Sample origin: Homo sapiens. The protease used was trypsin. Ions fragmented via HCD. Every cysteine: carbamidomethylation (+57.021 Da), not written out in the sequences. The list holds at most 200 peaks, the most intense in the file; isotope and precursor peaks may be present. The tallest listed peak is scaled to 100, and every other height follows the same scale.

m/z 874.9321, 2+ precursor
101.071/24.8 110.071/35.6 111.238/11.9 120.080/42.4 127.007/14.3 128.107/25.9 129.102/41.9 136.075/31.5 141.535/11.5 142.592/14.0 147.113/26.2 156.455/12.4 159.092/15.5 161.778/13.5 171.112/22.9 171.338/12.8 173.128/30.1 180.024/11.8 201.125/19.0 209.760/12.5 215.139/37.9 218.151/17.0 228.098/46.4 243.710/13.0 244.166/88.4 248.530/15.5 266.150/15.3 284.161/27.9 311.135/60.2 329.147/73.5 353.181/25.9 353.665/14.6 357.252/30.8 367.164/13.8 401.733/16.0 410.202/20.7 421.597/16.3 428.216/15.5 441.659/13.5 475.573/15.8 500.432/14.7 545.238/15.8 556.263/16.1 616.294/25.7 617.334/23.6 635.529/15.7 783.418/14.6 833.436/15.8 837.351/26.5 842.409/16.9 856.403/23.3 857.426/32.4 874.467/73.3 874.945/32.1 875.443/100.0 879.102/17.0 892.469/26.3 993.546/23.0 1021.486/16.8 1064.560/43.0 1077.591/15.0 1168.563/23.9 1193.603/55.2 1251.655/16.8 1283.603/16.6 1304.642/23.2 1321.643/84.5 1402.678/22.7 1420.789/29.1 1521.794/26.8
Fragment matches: 147.113 = y_1 +K; 244.166 = y_2 +P; 357.252 = y_3 +L; 617.334 = y_5 +ME; 892.469 = y_7 +FQ; 1064.560 = y_9 +AT; 1193.603 = y_10 +E; 1321.643 = y_11 +Q; 1521.794 = y_13 +TV; 228.098 = b_2 +(ac)-AN; 329.147 = b_3 +T; 428.216 = b_4 +V; 556.263 = b_5 +Q; 129.102 = y_1-H2O; 1304.642 = y_11-NH3; 1402.678 = y_12-H2O; 311.135 = b_3-H2O; 410.202 = b_4-H2O; 173.128 = int TV-CO; 201.125 = int TV; 101.071 = Imm-Q; 120.080 = Imm-F
Top hit: (ac)-ANTVQEATFQMELPK
Confidence: confident, 99%
PTMs: acetylation on the N-terminus; Theoretical neutral mass: 1747.8451 Da; Precursor error: +2.6 ppm; Bonds covered: 10 of 14; Protein match: Inter-alpha-trypsin inhibitor heavy chain H4 (ITIH4, Q14624); Species: Homo sapiens; Neutral mass: 1747.850 Da; Residues the ladder does not order: A1-N2, A7-T8, F9-Q10, M11-E12